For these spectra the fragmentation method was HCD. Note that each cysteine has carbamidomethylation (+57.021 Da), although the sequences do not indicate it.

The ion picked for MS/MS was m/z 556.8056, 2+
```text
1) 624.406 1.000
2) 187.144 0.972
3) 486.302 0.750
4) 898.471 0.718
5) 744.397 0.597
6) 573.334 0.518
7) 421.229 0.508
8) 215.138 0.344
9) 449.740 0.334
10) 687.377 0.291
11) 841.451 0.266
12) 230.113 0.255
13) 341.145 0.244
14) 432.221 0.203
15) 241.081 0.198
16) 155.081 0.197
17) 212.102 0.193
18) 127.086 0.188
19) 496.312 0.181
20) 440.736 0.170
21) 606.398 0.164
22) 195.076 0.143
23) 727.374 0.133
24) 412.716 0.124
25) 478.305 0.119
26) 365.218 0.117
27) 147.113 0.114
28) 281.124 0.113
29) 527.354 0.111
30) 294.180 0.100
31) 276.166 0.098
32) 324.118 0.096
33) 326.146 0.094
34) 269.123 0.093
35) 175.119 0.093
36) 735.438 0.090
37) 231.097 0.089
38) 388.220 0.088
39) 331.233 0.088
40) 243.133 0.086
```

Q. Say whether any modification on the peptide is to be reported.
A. No, none to report.

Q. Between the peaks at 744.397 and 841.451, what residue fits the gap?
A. Subtraction gives 97.054, which matches the residue mass of proline (P) (97.053).

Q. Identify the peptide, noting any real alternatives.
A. TLGPGNSPITR, almost certain, 99%

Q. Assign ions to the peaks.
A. int(GP-CO) 127.09, int(GP) 155.08, y1 175.12, a2 187.14, int(GPG) 212.10, b2 215.14, int(PGN) 269.12, y2 276.17, int(GPGN) 326.15, y8-NH3(2+) 412.72, y8(2+) 421.23, y9-H2O(2+) 440.74, y9(2+) 449.74, y4 486.30, y5 573.33, y6 687.38, y7-NH3 727.37, y7 744.40, y8 841.45, y9 898.47

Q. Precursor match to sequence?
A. The calculated m/z equals 556.8066; accordingly, the error equals -1.7 ppm.

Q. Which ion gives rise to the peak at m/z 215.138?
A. Peak m/z 215.138 -> b2: the first 2 residues (TL), charge 1+.

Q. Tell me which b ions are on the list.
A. b2.